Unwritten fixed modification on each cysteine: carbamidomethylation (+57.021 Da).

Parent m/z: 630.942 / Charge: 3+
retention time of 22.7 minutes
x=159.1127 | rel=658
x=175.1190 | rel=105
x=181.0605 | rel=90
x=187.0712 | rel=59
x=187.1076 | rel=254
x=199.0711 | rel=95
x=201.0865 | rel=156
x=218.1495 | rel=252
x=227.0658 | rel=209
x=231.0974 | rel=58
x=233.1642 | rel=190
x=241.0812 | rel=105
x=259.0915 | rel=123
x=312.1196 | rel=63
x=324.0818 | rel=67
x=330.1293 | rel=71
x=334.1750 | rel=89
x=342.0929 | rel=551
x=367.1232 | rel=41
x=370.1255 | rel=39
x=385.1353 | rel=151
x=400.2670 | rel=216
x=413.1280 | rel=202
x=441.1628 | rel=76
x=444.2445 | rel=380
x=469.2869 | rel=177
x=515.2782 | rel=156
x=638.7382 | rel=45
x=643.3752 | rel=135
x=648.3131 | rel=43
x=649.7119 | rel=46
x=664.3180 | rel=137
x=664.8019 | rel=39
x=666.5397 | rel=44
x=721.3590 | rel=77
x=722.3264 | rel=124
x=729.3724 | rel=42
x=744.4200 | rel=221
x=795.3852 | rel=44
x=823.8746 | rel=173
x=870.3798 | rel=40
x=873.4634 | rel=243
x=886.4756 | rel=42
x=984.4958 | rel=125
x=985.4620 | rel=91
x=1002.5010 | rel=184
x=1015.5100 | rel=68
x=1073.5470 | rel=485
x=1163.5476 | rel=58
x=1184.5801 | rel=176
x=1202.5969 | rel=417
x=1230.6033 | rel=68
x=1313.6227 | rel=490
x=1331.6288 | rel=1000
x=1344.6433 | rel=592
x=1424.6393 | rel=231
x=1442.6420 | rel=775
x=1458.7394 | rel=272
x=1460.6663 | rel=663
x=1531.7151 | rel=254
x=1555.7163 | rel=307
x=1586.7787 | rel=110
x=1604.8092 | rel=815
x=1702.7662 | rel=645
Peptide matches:
#1 EDDAEEEAEETKAPEAK, probability 0.99
Modifications: none
Chemical formula: C76H119N19O37
Monoisotopic mass: 1889.8014 Da
Bond coverage: 13 of 16
Ion assignments:
187.0712 int(DA)
201.0865 int(AE)
218.1495 y(2)
227.0658 b(2)-18
231.0974 int(ET)
241.0812 int(EE-18)
259.0915 int(EE)
312.1196 int(AEE-18)
330.1293 int(AEE)
342.0929 b(3)-18
413.1280 b(4)-18
444.2445 y(4)
515.2782 y(5)
643.3752 y(6)
722.3264 y(13)-17(2+)
744.4200 y(7)
823.8746 y(15)(2+)
873.4634 y(8)
984.4958 y(9)-18
1002.5010 y(9)
1073.5470 y(10)
1184.5801 y(11)-18
1202.5969 y(11)
1313.6227 y(12)-18
1331.6288 y(12)
1442.6420 y(13)-18
1460.6663 y(13)
1531.7151 y(14)

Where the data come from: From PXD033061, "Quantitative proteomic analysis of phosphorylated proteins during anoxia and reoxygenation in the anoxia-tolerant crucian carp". Sample: Carassius carassius. Sample conditions: material: brain; extract: phosphopeptides (TiO2 enrichment). Enzyme: trypsin. The spectra were recorded on Q Exactive.